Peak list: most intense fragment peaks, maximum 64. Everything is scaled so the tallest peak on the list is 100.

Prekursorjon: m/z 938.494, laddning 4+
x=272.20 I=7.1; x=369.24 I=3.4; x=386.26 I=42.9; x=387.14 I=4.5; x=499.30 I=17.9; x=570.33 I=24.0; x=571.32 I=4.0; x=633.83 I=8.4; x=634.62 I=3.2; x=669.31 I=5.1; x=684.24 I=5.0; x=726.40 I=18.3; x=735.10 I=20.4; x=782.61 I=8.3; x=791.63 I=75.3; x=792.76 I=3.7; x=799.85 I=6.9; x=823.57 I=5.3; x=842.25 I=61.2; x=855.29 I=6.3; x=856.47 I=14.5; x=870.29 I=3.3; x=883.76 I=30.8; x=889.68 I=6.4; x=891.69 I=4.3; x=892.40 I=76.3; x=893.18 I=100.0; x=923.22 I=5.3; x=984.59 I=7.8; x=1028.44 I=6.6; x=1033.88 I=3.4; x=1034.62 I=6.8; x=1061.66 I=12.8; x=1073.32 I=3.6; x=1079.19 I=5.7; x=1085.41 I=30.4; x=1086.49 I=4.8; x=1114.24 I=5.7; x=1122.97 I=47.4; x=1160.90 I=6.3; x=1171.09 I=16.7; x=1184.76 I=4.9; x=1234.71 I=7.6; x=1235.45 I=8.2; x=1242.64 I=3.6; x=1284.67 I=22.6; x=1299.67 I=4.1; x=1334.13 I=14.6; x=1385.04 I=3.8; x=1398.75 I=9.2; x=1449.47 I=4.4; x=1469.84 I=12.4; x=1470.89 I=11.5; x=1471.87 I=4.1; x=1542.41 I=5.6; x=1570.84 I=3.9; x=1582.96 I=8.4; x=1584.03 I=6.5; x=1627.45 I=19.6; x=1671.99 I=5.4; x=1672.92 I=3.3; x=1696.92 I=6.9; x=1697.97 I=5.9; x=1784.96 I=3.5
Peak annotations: y2 +PR (272.20); y4 +IN (499.30); y5 +A (570.33); y6 +V (669.31); y7 +G (726.40); y11 (1184.76); b10++ (633.83); b12++ +TT (735.10); b13++ +I (791.63); b14++ +T (842.25); b15++ +T (892.40); b19++ (1114.24); b20++ +I (1171.09); b23++ +GAV (1284.67); b24++ +V (1334.13); y3-NH3 (369.24); b13-H2O++ (782.61); b1 or y3 (386.26); y10 or y21++ (1085.41)
ID: [TMT6plex]-RANPGVVDEVTTITTPGEC[Carbamidomethyl]IGAVVTEEGVAINPR
P(correct): 0.99
Could also be: n/a
Mods: a TMT 6/10/11-plex tag on the N-terminus and carbamidomethylation on C19
Calculated mass: 3749.9461 Da
Intensity explained: 51%
Bonds covered: 14 of 33
Organism: Paratrimastix pyriformis

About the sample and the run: The biological source of the sample is Paratrimastix pyriformis. Experimental condition: material: cells; tmt channels: differential centrifugation subcellular fractions (LOPIT). Enzyme used for proteolysis: trypsin. For these measurements the instrument was Orbitrap Fusion and fragmentation was done by CID. Fragment tolerance: 0.5 m/z.